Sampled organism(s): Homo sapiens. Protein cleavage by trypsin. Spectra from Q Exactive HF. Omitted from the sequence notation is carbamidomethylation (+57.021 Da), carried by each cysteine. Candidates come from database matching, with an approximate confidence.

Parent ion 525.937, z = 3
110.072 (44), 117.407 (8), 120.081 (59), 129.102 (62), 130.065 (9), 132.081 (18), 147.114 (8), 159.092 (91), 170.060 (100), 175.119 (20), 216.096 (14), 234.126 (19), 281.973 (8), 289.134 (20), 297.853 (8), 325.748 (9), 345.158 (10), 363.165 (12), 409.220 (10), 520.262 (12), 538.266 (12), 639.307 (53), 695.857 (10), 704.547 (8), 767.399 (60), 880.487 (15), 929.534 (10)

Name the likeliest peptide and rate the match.
1. WFTNFLKTEAYR (confidence 0.99)

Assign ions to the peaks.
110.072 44 none
117.407 8 none
120.081 59 imm(F)
129.102 62 none
130.065 9 none
132.081 18 none
147.114 8 none
159.092 91 imm(W)
170.060 100 none
175.119 20 y1
216.096 14 internal TN
234.126 19 none
281.973 8 none
289.134 20 none
297.853 8 none
325.748 9 none
345.158 10 internal FTN-18
363.165 12 internal FTN
409.220 10 y3
520.262 12 prec-17^3
538.266 12 y4
639.307 53 y5
695.857 10 none
704.547 8 none
767.399 60 y6
880.487 15 y7
929.534 10 none

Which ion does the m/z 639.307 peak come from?
mz=639.307; ion=y5; description=the last 5 residues (TEAYR), charge 1+

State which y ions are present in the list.
y1, y3, y4, y5, y6 and y7.

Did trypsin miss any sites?
1, after K7.